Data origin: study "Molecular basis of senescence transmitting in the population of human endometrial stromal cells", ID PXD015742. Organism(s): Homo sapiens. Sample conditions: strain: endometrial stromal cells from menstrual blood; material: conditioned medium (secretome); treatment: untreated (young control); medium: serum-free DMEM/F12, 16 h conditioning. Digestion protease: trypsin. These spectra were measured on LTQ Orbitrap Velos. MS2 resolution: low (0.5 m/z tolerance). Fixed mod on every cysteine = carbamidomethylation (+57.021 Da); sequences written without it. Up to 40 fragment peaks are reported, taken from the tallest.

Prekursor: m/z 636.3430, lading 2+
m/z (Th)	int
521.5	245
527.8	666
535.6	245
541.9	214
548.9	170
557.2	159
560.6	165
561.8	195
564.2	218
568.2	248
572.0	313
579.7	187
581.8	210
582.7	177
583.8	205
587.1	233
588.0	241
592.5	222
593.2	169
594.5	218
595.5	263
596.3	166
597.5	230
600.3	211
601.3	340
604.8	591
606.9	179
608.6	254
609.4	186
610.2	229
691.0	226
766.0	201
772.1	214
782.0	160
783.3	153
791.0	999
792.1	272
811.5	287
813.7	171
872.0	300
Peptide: KLSAAGM[Oxidation]HEALK - about even, 55%
Measured neutral mass: 1270.671 Da
Matched peaks: 597.5 (y5)